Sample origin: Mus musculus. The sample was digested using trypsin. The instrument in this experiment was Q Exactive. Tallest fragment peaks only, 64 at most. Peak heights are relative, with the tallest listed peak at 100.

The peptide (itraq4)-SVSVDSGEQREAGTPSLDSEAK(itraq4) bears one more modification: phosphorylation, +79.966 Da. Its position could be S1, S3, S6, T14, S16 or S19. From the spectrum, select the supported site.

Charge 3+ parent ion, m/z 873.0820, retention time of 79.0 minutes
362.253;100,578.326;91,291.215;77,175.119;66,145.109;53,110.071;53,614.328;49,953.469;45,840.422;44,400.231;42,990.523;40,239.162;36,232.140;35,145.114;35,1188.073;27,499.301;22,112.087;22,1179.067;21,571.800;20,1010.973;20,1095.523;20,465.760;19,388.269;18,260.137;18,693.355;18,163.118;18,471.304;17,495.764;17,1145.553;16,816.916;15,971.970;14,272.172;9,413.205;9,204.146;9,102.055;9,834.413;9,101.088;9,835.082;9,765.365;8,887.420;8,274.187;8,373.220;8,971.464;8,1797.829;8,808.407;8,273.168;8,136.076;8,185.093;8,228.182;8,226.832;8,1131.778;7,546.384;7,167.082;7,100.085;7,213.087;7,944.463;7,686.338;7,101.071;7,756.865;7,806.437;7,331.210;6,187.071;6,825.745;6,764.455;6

b1 at 232.140 and b2 at 331.210: consistent with S3, not with S1. y17++ at 953.469 and y18++ at 1010.973: consistent with S3, not with S6. What is seen for y14++ at 816.916, y17++ at 953.469 and y18++ at 1010.973 fits S3 and does not fit T14. The peptide is (itraq4)-SVS(ph)VDSGEQREAGTPSLDSEAK(itraq4), with the modification on S3.

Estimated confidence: near certain
Marked peaks:
m/z 362.25: y2
m/z 578.33: y4
m/z 291.22: y1
m/z 145.11: cleaved tag
m/z 614.33: b5-H3PO4
m/z 953.47: y17++
m/z 840.42: parent-H3PO4+++
m/z 400.23: b3-H3PO4
m/z 990.52: y8
m/z 232.14: b1
m/z 499.30: b4-H3PO4
m/z 112.09: immonium R-NH3
m/z 1010.97: y18++
m/z 693.36: y5
m/z 495.76: y8++
m/z 816.92: y14++
m/z 971.97: b18-H3PO4++ isotope
m/z 413.21: PSLD internal
m/z 204.15: a1
m/z 102.06: immonium E
m/z 765.37: b14-H3PO4++
m/z 887.42: b8-H3PO4
m/z 274.19: y1-NH3
m/z 971.46: b18-H3PO4++
m/z 808.41: y14-NH3++
m/z 185.09: PS internal
m/z 167.08: PS-H2O internal
m/z 944.46: y17-H2O++
m/z 686.34: b12-H3PO4++
m/z 101.07: immonium Q
m/z 806.44: y6
m/z 331.21: b2
m/z 187.07: GE internal